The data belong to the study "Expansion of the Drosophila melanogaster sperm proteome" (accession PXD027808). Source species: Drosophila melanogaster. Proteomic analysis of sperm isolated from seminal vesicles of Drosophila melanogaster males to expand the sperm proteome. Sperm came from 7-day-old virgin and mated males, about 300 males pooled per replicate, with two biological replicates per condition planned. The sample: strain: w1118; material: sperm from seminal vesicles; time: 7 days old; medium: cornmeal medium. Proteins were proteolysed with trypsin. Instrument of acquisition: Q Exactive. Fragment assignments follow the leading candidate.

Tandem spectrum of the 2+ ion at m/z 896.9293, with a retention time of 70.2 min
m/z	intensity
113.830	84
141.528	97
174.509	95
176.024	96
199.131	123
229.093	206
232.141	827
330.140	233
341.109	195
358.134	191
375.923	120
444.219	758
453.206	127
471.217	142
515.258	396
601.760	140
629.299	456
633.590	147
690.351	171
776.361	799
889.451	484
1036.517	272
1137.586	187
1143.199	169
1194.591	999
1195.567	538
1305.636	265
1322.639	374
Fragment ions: y11 (1194.591) | y2 (232.141) | y7 (776.361) | y4 (444.219) | y8 (889.451) | y6 (629.299) | y5 (515.258) | y12 (1322.639) | y9 (1036.517) | y12-NH3 (1305.636) | y3-NH3 (330.140) | b3 (229.093) | b4-NH3 (341.109) | b4 (358.134) | b5 (471.217) | b5-H2O (453.206)
Best candidate: GNGEIQGTFIFNAPDGR (prob. 0.90)
PTMs: none
Molecular formula: C78H117N23O26
Theoretical neutral mass: 1791.8540 Da
Precursor error: -5.6 ppm
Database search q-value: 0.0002
Protein's organism: Drosophila melanogaster
Stretches of unproven order: G1-G3, G7-T8, P14-D15, G16-R17